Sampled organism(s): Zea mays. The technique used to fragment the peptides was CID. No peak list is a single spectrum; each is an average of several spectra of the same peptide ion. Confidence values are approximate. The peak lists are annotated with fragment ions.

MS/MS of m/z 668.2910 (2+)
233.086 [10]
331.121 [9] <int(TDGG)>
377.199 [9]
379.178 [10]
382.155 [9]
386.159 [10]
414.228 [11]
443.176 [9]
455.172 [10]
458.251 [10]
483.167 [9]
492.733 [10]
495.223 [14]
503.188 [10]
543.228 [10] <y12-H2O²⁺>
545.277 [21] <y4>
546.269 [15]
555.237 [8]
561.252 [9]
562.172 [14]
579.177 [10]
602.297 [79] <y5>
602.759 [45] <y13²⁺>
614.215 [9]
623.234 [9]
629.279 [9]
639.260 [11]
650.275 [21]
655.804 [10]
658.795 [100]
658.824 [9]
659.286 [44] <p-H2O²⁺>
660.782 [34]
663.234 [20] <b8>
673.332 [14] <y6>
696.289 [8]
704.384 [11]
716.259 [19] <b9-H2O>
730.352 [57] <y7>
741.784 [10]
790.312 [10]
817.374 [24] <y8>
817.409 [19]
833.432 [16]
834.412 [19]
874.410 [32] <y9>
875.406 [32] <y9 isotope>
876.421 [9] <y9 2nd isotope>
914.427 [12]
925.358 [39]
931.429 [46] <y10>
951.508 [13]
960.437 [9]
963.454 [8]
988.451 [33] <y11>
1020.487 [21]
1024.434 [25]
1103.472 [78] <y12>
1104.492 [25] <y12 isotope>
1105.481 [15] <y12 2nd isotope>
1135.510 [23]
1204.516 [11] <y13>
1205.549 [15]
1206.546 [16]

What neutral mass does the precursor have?
M = (m/z − 1.00728) × 2 = 1334.567 Da.

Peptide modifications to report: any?
None to report.

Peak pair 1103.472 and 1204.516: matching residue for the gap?
Taking the difference yields 101.044, in agreement with threonine (T), residue mass 101.048.

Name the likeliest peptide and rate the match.
MTDGGGSGAGPSWR
Reliability: 99%
Alternative assignments: none in contention